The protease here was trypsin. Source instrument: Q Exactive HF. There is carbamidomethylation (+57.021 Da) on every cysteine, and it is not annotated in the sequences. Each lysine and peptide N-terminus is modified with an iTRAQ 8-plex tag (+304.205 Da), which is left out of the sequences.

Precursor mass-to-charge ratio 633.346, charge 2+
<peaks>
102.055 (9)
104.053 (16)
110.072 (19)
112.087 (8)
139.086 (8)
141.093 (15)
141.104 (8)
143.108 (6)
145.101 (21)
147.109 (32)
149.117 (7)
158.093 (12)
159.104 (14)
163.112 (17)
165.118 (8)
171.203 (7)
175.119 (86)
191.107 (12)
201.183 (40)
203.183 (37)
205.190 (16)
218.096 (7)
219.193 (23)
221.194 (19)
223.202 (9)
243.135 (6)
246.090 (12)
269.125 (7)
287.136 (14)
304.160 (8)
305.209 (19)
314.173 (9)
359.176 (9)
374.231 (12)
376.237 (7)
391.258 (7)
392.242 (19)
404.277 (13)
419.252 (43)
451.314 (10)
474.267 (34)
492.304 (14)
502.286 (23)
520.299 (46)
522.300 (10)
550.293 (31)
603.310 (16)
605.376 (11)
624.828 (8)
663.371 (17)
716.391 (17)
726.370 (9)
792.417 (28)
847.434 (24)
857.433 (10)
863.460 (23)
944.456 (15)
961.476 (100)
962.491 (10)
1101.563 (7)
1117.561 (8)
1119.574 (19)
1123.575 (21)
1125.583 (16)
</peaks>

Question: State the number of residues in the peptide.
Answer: It has 8 residues.

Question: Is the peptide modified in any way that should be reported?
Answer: No reportable modification.

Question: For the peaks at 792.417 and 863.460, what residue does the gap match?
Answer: Here the gap is 71.043, a match for alanine (A) with its residue mass of 71.037.

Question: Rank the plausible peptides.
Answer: NMLEAVER (0.99)

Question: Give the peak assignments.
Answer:
Imm-E	102.055
Imm-M	104.053
Imm-R-NH3	112.087
y1-NH3+	158.093
y1+	175.119
y2-NH3+	287.136
y2+	304.160
tag ion	305.209
LEA internal	314.173
a1+	391.258
b1+	419.252
y4+	474.267
a2+	522.300
b2+	550.293
y5+	603.310
parent-NH3++	624.828
b3+	663.371
y6+	716.391
b4+	792.417
y7+	847.434
b5+	863.460